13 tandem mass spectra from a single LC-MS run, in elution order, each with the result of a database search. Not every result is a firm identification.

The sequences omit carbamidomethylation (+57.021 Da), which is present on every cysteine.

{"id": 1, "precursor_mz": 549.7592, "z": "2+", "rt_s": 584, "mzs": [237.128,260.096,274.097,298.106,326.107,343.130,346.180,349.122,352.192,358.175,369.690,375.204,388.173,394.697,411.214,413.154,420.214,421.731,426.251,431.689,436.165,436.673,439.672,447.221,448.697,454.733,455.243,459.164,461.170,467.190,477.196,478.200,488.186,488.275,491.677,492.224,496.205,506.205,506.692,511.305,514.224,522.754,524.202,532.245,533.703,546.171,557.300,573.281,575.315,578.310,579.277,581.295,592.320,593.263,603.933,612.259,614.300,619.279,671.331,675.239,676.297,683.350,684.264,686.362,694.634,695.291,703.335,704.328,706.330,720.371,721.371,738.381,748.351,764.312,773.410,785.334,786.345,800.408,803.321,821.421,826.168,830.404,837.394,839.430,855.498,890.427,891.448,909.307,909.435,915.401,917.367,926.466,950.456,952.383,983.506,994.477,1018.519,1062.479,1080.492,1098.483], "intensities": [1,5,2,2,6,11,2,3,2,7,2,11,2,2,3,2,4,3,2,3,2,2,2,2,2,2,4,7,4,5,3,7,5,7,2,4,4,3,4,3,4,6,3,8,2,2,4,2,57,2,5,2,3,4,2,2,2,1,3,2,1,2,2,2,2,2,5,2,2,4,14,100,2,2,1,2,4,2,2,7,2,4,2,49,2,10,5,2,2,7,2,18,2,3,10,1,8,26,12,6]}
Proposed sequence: DGSTYSLNNK
Confidence: 99%
Cleavages seen: 7 of 9; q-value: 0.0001
Fragment ions: 738.381 y6 | 575.315 y5 | 839.430 y7 | 926.466 y8 | 343.130 b4-H2O | 375.204 y3 | 821.421 y7-H2O | 358.175 y3-NH3 | 488.275 y4 | 557.300 y5-H2O | 496.205 a5 | 720.371 y6-H2O | 420.214 y7++ | 952.383 b9 | 524.202 b5 | 411.214 y7-H2O++ | 454.733 y8-H2O++ | 909.435 y8-NH3 | 369.690 y6++

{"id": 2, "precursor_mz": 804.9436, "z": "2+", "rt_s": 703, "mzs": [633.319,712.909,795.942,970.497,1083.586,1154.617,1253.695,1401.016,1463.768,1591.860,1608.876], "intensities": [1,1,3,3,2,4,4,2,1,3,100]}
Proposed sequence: NAAVVALTHVNKEDK
Confidence: 90%
Cleavages seen: 5 of 14; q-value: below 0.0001
Fragment ions: 1608.876 p | 1253.695 y11 | 1154.617 y10 | 795.942 p-H2O++ | 970.497 y8 | 1083.586 y9 | 633.319 y5

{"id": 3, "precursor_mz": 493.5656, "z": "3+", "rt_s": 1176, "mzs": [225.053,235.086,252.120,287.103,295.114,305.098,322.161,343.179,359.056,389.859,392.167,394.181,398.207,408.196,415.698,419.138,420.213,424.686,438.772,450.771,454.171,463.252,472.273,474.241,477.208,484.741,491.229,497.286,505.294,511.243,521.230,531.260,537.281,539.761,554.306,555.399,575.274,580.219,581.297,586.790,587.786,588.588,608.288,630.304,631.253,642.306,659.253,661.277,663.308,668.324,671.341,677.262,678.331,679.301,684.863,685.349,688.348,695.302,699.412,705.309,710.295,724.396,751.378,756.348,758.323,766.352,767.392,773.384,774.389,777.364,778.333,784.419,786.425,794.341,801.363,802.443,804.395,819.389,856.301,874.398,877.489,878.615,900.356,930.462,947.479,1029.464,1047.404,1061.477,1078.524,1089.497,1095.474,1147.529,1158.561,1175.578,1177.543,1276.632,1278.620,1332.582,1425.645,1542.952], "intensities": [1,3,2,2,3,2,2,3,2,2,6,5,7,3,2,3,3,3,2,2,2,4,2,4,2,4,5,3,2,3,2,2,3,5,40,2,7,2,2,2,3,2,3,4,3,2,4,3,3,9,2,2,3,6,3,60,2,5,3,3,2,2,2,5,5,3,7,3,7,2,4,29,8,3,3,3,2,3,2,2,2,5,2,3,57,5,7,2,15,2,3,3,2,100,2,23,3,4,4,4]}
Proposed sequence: DSTPMYVMGVNHK
Confidence: 99%
Cleavages seen: 9 of 12; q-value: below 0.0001
Fragment ions: 1175.578 y10 | 685.349 y6 | 947.479 y8 | 554.306 y5 | 784.419 y7 | 1276.632 y11 | 1078.524 y9 | 668.324 y6-NH3 | 767.392 y7-NH3 | 679.301 PMYVMG internal | 392.167 PMY internal | 394.181 MYV internal | 539.761 y9++ | 474.241 y8++ | 630.304 y11-NH3++ | 1332.582 b12 | 930.462 y8-NH3 | 497.286 y4 | 537.281 y5-NH3 | 295.114 MY internal | 343.179 y6++ | 794.341 b7 | 766.352 a7 | 677.262 b6-H2O | 1158.561 y10-NH3 | 531.260 y9-NH3++

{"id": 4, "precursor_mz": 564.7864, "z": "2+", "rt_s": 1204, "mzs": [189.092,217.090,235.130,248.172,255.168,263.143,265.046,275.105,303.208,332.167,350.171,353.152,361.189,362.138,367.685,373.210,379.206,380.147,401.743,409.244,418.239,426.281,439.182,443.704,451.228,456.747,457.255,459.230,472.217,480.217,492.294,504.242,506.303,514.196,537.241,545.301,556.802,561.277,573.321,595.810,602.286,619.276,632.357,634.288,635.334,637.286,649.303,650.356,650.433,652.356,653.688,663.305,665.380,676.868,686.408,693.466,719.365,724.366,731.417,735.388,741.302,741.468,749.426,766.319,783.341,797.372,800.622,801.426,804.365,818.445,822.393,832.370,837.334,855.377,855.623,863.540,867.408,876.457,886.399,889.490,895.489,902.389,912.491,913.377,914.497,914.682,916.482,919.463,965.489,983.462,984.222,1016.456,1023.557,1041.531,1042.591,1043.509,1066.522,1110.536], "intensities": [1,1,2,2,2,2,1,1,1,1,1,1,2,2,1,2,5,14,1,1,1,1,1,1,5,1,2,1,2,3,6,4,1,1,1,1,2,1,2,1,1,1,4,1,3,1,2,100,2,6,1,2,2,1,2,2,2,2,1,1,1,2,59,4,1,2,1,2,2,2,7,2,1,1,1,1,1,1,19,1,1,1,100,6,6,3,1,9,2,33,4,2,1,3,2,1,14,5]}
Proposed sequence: SEYVSAIMTK
Confidence: 99%
Cleavages seen: 6 of 9; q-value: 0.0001
Fragment ions: 650.356 y6 | 912.491 y8 | 749.426 y7 | 380.147 b3 | 492.294 y4 | 379.206 y3 | 1041.531 y9 | 361.189 y3-H2O | 362.138 b3-H2O | 731.417 y7-H2O | 456.747 y8++ | 350.171 YVS internal | 637.286 b6 | 619.276 b6-H2O

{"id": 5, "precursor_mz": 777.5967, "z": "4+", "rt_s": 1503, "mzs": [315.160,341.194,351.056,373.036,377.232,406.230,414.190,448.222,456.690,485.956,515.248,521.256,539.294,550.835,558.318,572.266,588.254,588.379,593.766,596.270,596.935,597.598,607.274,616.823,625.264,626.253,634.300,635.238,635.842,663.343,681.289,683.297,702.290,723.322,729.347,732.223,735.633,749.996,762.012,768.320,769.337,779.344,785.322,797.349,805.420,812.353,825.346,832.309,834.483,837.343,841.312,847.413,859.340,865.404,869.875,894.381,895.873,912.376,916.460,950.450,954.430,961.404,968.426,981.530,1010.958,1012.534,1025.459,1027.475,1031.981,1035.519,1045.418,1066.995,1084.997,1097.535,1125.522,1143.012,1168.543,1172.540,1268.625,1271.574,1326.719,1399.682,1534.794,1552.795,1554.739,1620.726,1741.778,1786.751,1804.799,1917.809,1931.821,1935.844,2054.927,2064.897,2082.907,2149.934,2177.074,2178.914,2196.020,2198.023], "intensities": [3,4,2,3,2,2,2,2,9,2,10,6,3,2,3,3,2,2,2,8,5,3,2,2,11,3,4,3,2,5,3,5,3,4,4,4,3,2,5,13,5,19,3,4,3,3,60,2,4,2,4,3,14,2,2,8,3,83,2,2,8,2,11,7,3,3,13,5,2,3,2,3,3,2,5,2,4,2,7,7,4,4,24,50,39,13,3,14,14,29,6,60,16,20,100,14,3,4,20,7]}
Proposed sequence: EHSGDVM(+15.99)SVSINPHNPSMFISGSCDSTAK
Confidence: 99%
Cleavages seen: 16 of 28; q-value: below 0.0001
Fragment ions: 2082.907 b19 | 912.376 y9 | 1935.844 b18 | 825.346 y8 | 1917.809 b18-H2O | 2196.020 b20 | 2064.897 b19-H2O | 1804.799 b17 | 2149.934 y20 | 859.340 b8 | 1620.726 b15 | 768.320 y7 | 1025.459 y10 | 968.426 b18++ | 625.264 b6 | 456.690 y9++ | 894.381 b17-NH3++ | 521.256 y5 | 1931.821 y18-H2O | 1168.543 y22++ | 841.312 b8-H2O | 681.289 y6 | 1045.418 b10 | 869.875 y16++ | 1172.540 y11 | 1031.981 y19++ | 406.230 y4

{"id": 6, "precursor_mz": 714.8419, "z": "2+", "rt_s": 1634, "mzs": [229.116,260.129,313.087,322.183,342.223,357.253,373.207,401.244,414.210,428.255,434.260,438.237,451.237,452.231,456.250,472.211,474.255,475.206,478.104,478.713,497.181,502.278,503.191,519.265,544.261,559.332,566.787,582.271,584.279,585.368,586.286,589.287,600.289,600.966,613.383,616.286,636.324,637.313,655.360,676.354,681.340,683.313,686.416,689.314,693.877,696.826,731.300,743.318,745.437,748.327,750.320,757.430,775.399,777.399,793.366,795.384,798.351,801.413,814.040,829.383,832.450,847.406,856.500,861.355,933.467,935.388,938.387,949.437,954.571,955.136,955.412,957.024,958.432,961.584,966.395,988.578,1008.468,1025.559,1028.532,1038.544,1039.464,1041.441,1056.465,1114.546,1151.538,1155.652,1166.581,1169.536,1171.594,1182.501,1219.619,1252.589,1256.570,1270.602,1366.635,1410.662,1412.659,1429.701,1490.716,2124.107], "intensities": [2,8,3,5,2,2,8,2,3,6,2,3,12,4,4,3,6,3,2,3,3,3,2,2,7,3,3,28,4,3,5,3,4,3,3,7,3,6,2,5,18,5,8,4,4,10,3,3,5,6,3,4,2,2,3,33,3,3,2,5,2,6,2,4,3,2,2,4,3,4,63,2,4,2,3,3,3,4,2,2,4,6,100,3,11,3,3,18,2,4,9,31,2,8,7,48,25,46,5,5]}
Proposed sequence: TGTLTCNVMEFR
Confidence: 99%
Cleavages seen: 9 of 11; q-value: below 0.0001
Fragment ions: 1056.465 y8 | 955.412 y7 | 795.384 y6 | 1252.589 y10-H2O | 582.271 y4 | 681.340 y5 | 1169.536 y9 | 451.237 y3 | 1151.538 y9-H2O | 1270.602 y10 | 260.129 b3 | 373.207 b4 | 616.286 b6-H2O | 847.406 b8 | 474.255 b5 | 748.327 b7 | 322.183 y2 | 829.383 b8-H2O | 456.250 b5-H2O | 731.300 b7-NH3 | 938.387 y7-NH3

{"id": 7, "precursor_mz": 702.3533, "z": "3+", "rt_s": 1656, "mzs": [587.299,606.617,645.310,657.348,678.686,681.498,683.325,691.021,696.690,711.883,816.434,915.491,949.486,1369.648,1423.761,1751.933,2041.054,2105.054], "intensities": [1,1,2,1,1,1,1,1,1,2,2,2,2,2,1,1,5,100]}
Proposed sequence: AHM(+15.99)VLDLHQEVDGINELR
Confidence: 60%
Fragment ions: 2105.054 p | 645.310 b11++ | 816.434 y7 | 915.491 y8 | 711.883 y12++ | 683.325 b6 | 696.690 p-NH3+++

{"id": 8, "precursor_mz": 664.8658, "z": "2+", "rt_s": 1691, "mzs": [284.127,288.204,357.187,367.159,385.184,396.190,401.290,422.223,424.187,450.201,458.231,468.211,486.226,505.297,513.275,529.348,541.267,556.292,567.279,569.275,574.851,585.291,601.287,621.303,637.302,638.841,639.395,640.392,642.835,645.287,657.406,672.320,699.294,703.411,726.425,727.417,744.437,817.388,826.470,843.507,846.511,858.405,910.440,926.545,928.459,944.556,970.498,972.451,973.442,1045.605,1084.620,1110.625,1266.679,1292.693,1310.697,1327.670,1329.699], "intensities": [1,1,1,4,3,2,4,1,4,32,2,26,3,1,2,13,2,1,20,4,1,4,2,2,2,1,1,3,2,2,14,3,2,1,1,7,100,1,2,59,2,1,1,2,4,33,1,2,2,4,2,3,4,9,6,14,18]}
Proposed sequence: (-17.03)-QATTTVSQQILR
Confidence: 99%
Cleavages seen: 8 of 11; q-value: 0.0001
Fragment ions: 744.437 y6 | 843.507 y7 | 944.556 y8 | 468.211 b5-H2O | 567.279 b6-H2O | 657.406 y5 | 529.348 y4 | 727.417 y6-NH3 | 367.159 b4-H2O | 1045.605 y9 | 401.290 y3 | 585.291 b6 | 672.320 b7 | 486.226 b5 | 926.545 y8-H2O | 726.425 y6-H2O | 288.204 y2 | 284.127 b3

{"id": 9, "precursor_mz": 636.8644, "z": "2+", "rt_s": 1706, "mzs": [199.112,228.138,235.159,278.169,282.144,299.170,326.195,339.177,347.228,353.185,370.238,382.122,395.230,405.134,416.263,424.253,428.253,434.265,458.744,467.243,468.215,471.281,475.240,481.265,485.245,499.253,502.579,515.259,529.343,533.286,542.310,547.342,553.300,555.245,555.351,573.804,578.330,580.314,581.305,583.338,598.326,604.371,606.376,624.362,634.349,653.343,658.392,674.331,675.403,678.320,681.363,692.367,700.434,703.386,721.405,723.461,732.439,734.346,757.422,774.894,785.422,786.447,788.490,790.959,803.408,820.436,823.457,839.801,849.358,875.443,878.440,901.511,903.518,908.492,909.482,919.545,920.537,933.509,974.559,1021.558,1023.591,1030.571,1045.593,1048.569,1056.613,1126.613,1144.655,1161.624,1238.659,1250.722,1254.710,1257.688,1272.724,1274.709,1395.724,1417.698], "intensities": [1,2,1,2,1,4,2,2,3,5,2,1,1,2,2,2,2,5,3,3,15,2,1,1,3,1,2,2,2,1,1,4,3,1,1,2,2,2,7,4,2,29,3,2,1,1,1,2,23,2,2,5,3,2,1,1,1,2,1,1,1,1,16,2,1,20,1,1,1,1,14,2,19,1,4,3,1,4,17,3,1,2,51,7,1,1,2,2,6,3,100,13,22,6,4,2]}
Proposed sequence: QVAADLAGISLSK
Confidence: 99%
Cleavages seen: 11 of 12; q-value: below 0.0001
Fragment ions: 1045.593 y11 | 604.371 y6 | 675.403 y7 | 1272.724 p | 903.518 y9 | 974.559 y10 | 788.490 y8 | 468.215 b5-NH3 | 353.185 b4-NH3 | 434.265 y4 | 909.482 b10-NH3 | 299.170 b3 | 547.342 y5 | 1021.558 b11-H2O | 347.228 y3 | 485.245 b5 | 1144.655 y12 | 228.138 b2 | 598.326 b6 | 529.343 y5-H2O | 580.314 b6-H2O | 908.492 b10-H2O | 1126.613 b12 | 282.144 b3-NH3

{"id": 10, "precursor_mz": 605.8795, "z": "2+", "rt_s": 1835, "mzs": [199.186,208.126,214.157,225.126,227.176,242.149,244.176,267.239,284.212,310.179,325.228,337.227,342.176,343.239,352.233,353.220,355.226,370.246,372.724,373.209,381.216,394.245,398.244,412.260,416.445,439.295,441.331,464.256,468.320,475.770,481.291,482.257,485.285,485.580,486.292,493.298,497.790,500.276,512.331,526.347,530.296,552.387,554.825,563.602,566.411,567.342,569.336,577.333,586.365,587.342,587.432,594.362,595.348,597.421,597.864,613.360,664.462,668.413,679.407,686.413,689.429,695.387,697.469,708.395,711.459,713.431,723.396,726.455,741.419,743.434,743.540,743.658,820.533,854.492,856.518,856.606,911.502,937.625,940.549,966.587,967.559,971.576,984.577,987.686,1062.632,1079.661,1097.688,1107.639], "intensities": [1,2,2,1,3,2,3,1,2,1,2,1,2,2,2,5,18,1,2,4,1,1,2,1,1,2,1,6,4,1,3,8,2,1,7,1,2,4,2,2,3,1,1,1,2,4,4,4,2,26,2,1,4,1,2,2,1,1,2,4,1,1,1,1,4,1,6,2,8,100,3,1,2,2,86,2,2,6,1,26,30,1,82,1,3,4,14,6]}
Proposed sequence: LIQLGVTIEPK
Confidence: 99%
Cleavages seen: 7 of 10; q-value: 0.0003
Fragment ions: 743.434 y7 | 856.518 y8 | 984.577 y9 | 967.559 y9-NH3 | 587.342 y5 | 486.292 y4 | 569.336 y5-H2O | 686.413 y6 | 373.209 y3 | 468.320 b4 | 1079.661 y10-H2O | 227.176 b2 | 242.149 IQ internal | 820.533 b8-H2O | 398.244 QLGV internal | 214.157 IQ-CO internal | 412.260 IQLG internal | 337.227 b3-H2O

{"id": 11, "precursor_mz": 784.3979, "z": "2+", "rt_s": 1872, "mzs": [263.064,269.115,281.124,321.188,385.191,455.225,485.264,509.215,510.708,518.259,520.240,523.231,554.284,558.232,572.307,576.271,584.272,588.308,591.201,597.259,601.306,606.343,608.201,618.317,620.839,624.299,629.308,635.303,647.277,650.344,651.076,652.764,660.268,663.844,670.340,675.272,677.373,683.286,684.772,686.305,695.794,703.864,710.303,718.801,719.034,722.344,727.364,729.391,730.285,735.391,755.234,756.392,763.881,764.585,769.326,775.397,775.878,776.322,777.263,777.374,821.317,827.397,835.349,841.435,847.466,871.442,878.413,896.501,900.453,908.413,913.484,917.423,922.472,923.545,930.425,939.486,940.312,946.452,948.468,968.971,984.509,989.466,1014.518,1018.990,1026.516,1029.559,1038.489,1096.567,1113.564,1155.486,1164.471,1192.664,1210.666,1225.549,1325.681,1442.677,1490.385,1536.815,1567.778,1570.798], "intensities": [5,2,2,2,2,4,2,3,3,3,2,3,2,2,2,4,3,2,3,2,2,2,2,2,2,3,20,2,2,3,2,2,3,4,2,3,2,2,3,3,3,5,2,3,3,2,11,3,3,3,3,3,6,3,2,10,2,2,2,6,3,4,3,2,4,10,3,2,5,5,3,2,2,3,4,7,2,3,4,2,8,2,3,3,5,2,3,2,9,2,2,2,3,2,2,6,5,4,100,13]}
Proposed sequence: NPSGVELELPPMER
Confidence: 90%
Cleavages seen: 5 of 13; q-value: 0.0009
Fragment ions: 1567.778 p | 629.308 y5 | 727.364 y13++ | 775.397 p-H2O++ | 871.442 y7 | 1113.564 y9 | 984.509 y8 | 939.486 b9 | 455.225 b5 | 584.272 b6 | 775.878 p-NH3++ | 281.124 b3-H2O | 670.340 y12-NH3++

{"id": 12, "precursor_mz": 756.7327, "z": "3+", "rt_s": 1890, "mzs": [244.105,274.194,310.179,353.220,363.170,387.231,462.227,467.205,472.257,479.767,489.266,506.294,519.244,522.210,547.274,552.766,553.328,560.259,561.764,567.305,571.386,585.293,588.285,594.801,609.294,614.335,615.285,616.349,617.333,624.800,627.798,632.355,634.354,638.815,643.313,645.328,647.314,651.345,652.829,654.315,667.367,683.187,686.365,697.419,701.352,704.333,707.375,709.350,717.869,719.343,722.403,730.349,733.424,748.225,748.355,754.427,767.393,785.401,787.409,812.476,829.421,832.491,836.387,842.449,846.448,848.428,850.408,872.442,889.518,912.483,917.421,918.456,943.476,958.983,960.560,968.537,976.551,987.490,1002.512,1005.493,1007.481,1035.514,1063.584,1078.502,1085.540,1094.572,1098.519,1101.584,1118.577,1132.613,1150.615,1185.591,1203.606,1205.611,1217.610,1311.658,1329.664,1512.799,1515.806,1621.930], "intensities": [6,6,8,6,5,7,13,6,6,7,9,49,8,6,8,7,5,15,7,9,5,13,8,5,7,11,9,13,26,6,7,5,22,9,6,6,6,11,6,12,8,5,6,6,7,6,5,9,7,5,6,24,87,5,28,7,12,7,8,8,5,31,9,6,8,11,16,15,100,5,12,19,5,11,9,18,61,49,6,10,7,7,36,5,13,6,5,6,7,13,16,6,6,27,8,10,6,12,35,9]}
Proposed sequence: VAYPDTTVASLSSSGVVQPVYK
Confidence: 99%
Cleavages seen: 13 of 21; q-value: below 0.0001
Fragment ions: 889.518 y8 | 733.424 y6 | 976.551 y9 | 987.490 b10-H2O | 506.294 y4 | 1063.584 y10 | 832.491 y7 | 748.355 b7 | 1205.611 b12 | 617.333 y5-NH3 | 730.349 b7-H2O | 634.354 y5 | 918.456 b9 | 1150.615 y11 | 1132.613 y11-H2O | 585.293 PDTTVA internal | 1005.493 b10 | 567.305 y11-NH3++ | 310.179 y2 | 479.767 y9-H2O++ | 1118.577 b11 | 647.314 b6 | 829.421 b8-H2O | 632.355 y12++

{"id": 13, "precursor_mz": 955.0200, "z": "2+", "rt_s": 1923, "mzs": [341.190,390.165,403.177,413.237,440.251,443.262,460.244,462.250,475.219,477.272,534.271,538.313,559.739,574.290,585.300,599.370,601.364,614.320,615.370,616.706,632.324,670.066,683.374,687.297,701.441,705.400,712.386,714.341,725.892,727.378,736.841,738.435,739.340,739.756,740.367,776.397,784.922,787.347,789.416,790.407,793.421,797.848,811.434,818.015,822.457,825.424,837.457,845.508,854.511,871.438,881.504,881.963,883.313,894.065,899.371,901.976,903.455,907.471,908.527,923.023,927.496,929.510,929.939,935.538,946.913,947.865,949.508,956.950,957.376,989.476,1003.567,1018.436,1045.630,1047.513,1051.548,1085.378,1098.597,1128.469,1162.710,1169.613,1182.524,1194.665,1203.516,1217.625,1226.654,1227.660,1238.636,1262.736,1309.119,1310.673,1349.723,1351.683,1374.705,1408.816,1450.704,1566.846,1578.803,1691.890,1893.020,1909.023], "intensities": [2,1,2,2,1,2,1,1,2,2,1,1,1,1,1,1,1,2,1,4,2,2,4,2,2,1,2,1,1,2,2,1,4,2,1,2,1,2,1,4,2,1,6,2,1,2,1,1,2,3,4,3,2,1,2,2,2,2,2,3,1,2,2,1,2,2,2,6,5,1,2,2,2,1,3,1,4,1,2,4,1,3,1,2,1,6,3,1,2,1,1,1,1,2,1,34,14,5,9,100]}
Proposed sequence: ATGLPGSVGAPM(+15.99)PGVVLDVR
Confidence: 90%
Cleavages seen: 6 of 19; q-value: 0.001
Fragment ions: 1909.023 p | 1566.846 y16 | 811.434 b10 | 1098.597 y10 | 683.374 b8 | 793.421 b10-H2O | 854.511 y8 | 440.251 b5 | 1226.654 y12 | 601.364 y5

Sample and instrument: The specimen is from Phytophthora nicotianae. Conditions of this sample: material: zoospore flagella membrane fraction; time: zoospore stage; medium: V8 liquid medium, then 2% water agar for 7 days, zoospores released in water; extract: membrane-enriched (Mem-PER), SDS-PAGE gel band in-gel tryptic digest. The proteins underwent trypsin digestion. Instrument used: timsTOF Pro.